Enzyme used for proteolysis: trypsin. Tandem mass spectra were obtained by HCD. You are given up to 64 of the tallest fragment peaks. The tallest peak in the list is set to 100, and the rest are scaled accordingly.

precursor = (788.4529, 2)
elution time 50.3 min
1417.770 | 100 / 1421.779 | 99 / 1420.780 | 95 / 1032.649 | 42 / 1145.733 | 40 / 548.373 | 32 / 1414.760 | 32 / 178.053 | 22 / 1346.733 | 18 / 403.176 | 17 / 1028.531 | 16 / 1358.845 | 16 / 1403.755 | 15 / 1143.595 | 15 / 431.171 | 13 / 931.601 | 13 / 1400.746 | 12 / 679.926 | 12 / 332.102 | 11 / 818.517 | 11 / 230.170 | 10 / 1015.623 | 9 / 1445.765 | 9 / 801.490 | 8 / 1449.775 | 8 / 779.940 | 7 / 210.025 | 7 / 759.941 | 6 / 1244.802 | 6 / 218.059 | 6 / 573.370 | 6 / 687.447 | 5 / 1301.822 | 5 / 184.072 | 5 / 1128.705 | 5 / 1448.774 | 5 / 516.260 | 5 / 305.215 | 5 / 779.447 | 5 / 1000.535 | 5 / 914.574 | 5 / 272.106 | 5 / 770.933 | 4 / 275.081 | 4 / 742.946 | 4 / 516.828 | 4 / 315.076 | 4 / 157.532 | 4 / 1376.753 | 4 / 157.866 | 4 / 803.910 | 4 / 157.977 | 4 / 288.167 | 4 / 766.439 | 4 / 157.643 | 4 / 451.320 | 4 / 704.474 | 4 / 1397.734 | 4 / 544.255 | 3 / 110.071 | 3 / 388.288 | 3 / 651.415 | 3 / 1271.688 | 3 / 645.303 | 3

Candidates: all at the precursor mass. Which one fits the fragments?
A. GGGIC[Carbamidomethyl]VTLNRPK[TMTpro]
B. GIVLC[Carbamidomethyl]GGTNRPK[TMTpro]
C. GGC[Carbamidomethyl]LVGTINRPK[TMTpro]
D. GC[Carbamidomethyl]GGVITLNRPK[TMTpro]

Select D (GC[Carbamidomethyl]GGVITLNRPK[TMTpro]). Matched b and y ions stand at 11 for A, 6 for B, 14 for C and 22 for D.

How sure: near certain, 99%
What each peak is: b2 (218.059), b3 (275.081), tag ion (305.215), b4 (332.102), a5 (403.176), b5 (431.171), y1 (451.320), a6 (516.260), y6++ (516.828), b6 (544.255), y2 (548.373), y7++ (573.370), b7 (645.303), y9++ (651.415), y10++ (679.926), y3-NH3 (687.447), y3 (704.474), y11++ (759.941), p-H2O++ (779.447), p-NH3++ (779.940), y4-NH3 (801.490), y4 (818.517), y5-NH3 (914.574), y5 (931.601), a10 (1000.535), y6-NH3 (1015.623), b10 (1028.531), y6 (1032.649), y7-NH3 (1128.705), y7 (1145.733), y8 (1244.802), y9 (1301.822), y10 (1358.845)